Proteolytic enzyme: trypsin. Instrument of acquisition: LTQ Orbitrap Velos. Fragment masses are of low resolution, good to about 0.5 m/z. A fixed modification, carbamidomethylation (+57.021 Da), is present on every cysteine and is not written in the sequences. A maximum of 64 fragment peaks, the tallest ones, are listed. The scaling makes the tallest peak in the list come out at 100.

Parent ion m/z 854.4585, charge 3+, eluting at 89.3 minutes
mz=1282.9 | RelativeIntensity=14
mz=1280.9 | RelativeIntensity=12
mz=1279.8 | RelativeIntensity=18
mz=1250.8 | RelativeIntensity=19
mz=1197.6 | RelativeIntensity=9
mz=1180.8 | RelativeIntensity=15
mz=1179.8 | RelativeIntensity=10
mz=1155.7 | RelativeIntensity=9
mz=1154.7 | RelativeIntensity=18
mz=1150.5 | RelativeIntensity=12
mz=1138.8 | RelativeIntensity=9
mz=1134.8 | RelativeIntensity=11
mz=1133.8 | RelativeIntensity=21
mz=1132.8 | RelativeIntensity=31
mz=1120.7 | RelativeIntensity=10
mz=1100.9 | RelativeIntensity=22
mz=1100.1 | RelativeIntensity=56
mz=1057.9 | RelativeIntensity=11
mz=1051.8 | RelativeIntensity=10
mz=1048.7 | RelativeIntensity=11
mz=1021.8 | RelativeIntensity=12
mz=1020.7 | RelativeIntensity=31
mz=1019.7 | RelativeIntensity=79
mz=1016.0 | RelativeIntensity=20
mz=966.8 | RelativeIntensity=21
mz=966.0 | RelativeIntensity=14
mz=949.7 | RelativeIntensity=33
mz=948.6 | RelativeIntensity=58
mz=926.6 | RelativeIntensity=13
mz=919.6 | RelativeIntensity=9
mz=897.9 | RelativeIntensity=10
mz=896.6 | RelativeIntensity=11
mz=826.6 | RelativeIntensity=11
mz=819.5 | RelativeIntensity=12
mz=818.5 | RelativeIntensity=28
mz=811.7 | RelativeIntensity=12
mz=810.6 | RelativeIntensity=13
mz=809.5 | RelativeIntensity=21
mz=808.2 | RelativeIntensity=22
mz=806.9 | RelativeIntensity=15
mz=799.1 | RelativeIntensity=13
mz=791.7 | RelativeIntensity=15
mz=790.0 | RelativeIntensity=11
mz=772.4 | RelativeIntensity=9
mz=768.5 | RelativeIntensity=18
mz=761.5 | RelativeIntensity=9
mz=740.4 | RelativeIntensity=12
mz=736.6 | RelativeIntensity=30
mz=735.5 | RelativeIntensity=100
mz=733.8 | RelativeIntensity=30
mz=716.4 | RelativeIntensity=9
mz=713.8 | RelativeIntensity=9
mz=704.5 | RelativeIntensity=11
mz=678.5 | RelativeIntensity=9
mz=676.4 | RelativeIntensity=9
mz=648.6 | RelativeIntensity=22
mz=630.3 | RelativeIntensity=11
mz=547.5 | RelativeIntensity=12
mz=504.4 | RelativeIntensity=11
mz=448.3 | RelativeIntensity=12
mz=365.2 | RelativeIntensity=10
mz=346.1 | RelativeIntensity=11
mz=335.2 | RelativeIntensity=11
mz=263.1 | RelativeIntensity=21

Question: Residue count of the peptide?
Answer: 24 residues.

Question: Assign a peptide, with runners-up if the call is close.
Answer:
#1 DFTPAVHASLDKFLANVSTVLTSK	firm

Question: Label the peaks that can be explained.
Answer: y3 335.2, y4 448.3, y5 547.5, y6 648.6, y7 735.5, y9 948.6, y10 1019.7, y11 1132.8, y12 1279.8, y13^2+ 704.5, y15^2+ 818.5, y17^2+ 897.9, y18^2+ 966.0, y19^2+ 1016.0, y21^2+ 1100.1, y21^3+ 733.8, y22^2+ 1150.5, b2 263.1, b7 768.5, b9 926.6, b11 1154.7, b12 1282.9, b14^2+ 772.4, b20^2+ 1057.9, b20-18^2+ 1048.7, y7 isotope 736.6, y9 isotope 949.7, y10 isotope 1020.7, y11 isotope 1133.8, b11 isotope 1155.7, y12 isotope 1280.9